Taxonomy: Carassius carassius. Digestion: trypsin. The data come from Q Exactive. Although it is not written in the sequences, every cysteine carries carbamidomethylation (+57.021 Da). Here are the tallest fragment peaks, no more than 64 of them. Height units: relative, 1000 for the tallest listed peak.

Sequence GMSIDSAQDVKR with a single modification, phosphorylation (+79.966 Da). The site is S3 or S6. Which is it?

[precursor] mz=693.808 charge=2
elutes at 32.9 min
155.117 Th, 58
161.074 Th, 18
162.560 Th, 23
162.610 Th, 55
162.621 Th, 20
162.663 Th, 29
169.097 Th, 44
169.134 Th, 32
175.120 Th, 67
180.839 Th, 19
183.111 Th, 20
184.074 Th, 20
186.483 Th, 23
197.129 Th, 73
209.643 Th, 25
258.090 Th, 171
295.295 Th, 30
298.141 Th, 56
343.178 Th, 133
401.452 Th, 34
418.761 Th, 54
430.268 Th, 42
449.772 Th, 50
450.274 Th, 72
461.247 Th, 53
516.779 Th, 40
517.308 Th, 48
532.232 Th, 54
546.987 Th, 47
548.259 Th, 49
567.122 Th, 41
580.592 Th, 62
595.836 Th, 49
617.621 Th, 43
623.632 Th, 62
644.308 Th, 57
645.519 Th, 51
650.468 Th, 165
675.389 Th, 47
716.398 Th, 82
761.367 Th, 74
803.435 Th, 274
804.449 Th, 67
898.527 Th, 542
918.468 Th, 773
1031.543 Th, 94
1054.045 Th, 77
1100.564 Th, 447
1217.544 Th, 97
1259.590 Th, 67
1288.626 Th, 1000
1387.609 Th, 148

The site turns out to be S3: GMS[Phospho]IDSAQDVKR. Placement on S3 fits y7 at 803.435, y8 at 918.468 and y9 at 1031.543; placement on S6 does not.

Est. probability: 99%
Annotation:
m/z 161.074: a2
m/z 175.120: y1
m/z 258.090: b3-H3PO4
m/z 517.308: y4
m/z 716.398: y6
m/z 803.435: y7
m/z 918.468: y8
m/z 1031.543: y9
m/z 1100.564: y10-H3PO4